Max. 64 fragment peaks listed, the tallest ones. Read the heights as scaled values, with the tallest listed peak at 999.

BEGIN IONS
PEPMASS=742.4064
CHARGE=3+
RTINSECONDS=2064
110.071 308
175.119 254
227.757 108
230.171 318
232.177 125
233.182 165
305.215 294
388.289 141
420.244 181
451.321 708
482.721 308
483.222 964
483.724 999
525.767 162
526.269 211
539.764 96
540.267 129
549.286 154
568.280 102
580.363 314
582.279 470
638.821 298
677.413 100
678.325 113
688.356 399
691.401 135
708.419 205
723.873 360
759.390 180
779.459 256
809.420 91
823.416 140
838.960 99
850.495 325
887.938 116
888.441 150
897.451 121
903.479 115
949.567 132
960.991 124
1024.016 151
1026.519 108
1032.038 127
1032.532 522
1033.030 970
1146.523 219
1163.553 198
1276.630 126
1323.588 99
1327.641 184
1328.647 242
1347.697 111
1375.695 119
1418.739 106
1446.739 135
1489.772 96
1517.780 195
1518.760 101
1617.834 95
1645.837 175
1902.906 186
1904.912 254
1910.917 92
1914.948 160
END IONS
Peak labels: 451.321 y1 +K(tmtpro) | 580.363 y2 +E | 708.419 y3 +Q | 779.459 y4 +A | 850.495 y5 +A | 949.567 y6 +V | 838.960 y12²⁺ | 903.479 y13²⁺ +E | 420.244 b1 +(tmtpro)-D | 549.286 b2 +E | 678.325 b3 +E | 1163.553 b7 | 582.279 b7²⁺ | 1276.630 b8 +I | 638.821 b8²⁺ | 1375.695 b9 +V | 688.356 b9²⁺ | 1446.739 b10 +A | 723.873 b10²⁺ | 1517.780 b11 +A | 759.390 b11²⁺ | 1645.837 b12 +Q | 823.416 b12²⁺ | 887.938 b13²⁺ +E | 691.401 y3-NH3 | 888.441 b5-NH3 | 1146.523 b7-NH3 | 1418.739 a10 | 1489.772 a11 | 1617.834 a12 | 305.215 tag ion
Candidate sequences:
#1 (tmtpro)-DEERAEEIVAAQEK(tmtpro): 0.99
Modifications: a TMTpro tag on the N-terminus and a TMTpro tag on K14
Theoretical neutral mass: 2224.1832 Da
Error: +6.3 ppm
Backbone bonds with an ion: 10 of 13
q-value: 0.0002
Species: Homo sapiens
Precursor neutral mass: 2224.197 Da

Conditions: Source species: Homo sapiens. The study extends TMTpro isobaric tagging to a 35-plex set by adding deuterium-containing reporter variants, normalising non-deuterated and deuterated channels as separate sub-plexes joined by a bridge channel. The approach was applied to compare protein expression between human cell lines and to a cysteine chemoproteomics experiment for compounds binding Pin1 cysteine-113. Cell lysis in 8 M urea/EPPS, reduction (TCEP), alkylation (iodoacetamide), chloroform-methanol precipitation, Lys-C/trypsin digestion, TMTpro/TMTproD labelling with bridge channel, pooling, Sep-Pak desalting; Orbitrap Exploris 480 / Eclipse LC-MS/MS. Sample conditions: material: cells. Protease used: trypsin. For these spectra the fragmentation method was HCD.